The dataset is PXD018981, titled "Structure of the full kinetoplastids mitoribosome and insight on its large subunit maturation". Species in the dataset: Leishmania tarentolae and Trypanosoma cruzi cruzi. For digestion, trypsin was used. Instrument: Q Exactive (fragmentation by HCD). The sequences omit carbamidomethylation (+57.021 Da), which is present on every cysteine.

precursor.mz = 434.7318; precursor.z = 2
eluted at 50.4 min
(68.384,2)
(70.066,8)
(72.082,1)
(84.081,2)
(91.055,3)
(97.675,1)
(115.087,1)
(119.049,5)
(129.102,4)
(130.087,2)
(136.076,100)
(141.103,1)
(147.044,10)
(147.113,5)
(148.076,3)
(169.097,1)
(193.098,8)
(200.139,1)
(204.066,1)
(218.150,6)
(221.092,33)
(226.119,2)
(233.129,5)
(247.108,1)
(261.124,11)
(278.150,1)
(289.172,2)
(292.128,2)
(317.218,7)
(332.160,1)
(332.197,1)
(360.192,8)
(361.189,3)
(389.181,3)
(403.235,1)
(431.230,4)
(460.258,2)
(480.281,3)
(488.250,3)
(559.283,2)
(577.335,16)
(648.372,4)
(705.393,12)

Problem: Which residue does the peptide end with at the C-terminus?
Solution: It is lysine (K).

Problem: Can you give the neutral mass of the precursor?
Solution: The value is 867.449 Da, the product of (m/z − 1.00728) and 2.

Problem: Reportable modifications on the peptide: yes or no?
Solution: None to report.

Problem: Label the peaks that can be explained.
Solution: {"y1 +K": 147.113, "y2 +A": 218.150, "y3 +V": 317.218, "y4 +Y": 480.281, "y5 +P": 577.335, "y5^2+": 289.172, "y6 +A": 648.372, "y7 +G": 705.393, "b2 +YG": 221.092, "b3 +A": 292.128, "b4 +P": 389.181, "y1-H2O": 129.102, "y1-NH3": 130.087, "y2-H2O": 200.139, "a2": 193.098, "a4": 361.189, "internal AP-CO": 141.103, "internal AP": 169.097, "internal GAP": 226.119, "internal PY-CO": 233.129, "internal PY": 261.124, "internal APY": 332.160, "internal PYV": 360.192, "internal APYV": 431.230, "imm. P": 70.066, "imm. V": 72.082, "imm. K-NH3": 84.081, "imm. Y": 136.076}

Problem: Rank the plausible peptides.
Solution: YGAPYVAK, almost certain

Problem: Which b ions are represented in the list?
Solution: b2, b3 and b4.

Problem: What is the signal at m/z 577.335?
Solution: It is y5 at m/z 577.335: the last 5 residues (PYVAK), charge 1+.

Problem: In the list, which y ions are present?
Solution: y1, y2, y3, y4, y5, y6 and y7.